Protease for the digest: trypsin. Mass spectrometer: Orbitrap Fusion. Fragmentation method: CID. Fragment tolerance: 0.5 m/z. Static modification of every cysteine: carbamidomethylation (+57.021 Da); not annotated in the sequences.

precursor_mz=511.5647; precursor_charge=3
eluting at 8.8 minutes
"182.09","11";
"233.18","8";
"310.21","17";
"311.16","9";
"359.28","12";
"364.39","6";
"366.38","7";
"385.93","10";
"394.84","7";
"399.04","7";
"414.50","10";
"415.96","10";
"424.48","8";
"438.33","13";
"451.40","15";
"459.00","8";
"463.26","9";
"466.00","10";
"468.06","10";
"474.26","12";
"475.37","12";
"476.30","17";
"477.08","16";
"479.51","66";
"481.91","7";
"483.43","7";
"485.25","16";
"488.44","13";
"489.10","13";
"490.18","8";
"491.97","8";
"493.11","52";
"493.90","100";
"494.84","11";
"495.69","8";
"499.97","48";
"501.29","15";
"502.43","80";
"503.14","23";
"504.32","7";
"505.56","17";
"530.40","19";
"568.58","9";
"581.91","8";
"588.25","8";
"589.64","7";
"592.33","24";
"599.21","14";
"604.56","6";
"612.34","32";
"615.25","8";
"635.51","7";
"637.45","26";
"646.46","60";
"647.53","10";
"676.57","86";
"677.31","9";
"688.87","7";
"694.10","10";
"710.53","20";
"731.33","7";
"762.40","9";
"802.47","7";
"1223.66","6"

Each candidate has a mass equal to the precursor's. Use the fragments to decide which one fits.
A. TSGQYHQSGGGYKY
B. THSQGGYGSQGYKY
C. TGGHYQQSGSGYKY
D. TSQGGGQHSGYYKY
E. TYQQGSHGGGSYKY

THSQGGYGSQGYKY, listed as B. b and y ions matched: 10 for A, 16 for B, 8 for C, 8 for D and 10 for E.

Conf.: 99%
What each peak is: {"182.09": "y1+", "310.21": "y2+", "366.38": "b7++", "394.84": "b8++", "438.33": "b9++", "451.40": "b13+++", "483.43": "y8++", "493.11": "b5-H2O+ or b10-H2O++", "502.43": "b10++", "530.40": "y4+", "604.56": "y11++", "612.34": "b12++", "676.57": "b13++", "731.33": "b7+", "802.47": "y7+", "1223.66": "b12+"}